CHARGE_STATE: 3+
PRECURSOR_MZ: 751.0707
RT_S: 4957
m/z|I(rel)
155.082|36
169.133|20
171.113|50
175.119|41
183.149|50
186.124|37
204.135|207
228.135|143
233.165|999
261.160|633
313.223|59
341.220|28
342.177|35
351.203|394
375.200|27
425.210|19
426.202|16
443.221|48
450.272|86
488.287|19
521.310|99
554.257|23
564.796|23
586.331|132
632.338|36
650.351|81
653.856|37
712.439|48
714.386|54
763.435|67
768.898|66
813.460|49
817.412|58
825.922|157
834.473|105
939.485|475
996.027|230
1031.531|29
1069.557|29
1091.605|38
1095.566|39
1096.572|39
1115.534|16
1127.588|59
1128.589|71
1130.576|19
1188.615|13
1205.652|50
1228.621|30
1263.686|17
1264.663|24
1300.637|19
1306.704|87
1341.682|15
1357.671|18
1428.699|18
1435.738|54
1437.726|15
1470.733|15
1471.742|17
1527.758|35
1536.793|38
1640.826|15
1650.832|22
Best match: LFIGGLNTETNEKALEAVFGK
Estimated confidence: near certain
Modified residues: none
Intensity explained: 81%
Bonds covered: 17 of 20
Precursor neutral mass: 2250.190 Da
Order not shown by the fragments: E12-K13, G20-K21
Peak labels:
- y2, 204.135
- y3, 351.203
- y4, 450.272
- y5, 521.310
- y6, 650.351
- y7, 763.435
- y8, 834.473
- y10, 1091.605
- y11, 1205.652
- y12, 1306.704
- y12++, 653.856
- y13, 1435.738
- y14, 1536.793
- y14++, 768.898
- y15, 1650.832
- y15++, 825.922
- y18++, 939.485
- y19++, 996.027
- y20++, 1069.557
- b2, 261.160
- b5, 488.287
- y2-H2O, 186.124
- y6-H2O, 632.338
- y15-NH3++, 817.412
- b14-NH3, 1471.742
- a2, 233.165
- internal-IG, 171.113
- internal-LN, 228.135
- internal-KAL, 313.223
- internal-IGGL, 341.220
- internal-GGLN, 342.177
- internal-FIGG, 375.200

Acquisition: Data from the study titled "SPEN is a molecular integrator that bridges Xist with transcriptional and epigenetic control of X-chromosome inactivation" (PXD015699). The sample originates from Mus musculus. Conditions of this sample: material: nuclear extract; extract: GFP-trap immunoprecipitate. Protease used: trypsin. The peptide ions were fragmented by HCD; the mass spectrometer was Q Exactive HF-X.